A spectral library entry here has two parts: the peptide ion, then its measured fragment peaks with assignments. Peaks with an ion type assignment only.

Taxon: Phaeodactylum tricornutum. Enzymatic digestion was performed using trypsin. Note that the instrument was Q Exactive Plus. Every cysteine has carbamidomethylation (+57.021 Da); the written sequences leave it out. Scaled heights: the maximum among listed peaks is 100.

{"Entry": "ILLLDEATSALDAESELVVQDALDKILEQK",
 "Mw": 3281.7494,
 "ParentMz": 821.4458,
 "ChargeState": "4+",
 "peaks": [[227.175,100,"b2"],[228.134,12,"internal VQ"],[229.117,29,"internal LD"],[243.134,14,"internal EL"],[244.129,14,"internal DK"],[245.076,16,"internal DE"],[257.160,13,"y2-H2O"],[258.143,21,"y2-NH3"],[275.170,25,"y2"],[300.155,23,"internal ALD"],[316.113,29,"internal DEA"],[330.164,34,"internal SEL"],[340.258,42,"b3"],[342.203,18,"internal LLD"],[358.161,11,"internal LDE"],[386.203,25,"y3-H2O"],[404.212,17,"y3"],[429.235,11,"internal SELV"],[459.211,11,"internal ESEL"],[517.297,25,"y4"],[630.382,13,"y5"],[650.857,13,"y11++"],[697.409,15,"b6"],[700.393,33,"y12++"],[749.925,33,"y13++"],[750.425,39,"y13++ M+1"],[758.477,25,"y6"],[768.451,22,"b7"],[806.465,27,"y14++"],[851.486,16,"b8-H2O"],[870.990,15,"y15++"],[873.511,22,"y7"],[914.499,47,"y16++"],[938.513,12,"b9-H2O"],[979.029,24,"y17++"],[986.584,20,"y8"],[1009.551,27,"b10-H2O"],[1014.538,13,"y18++"],[1015.047,21,"y18++ M+1"],[1027.558,14,"b10"],[1057.635,25,"y9"],[1063.550,11,"y19-NH3++"],[1072.062,29,"y19++"],[1128.602,15,"y20++"],[1172.654,37,"y10"],[1282.691,12,"y11-H2O"],[1283.682,24,"y11-NH3"],[1300.714,42,"y11"],[1399.780,56,"y12"],[1498.849,23,"y13"]]}
Confidence: almost certain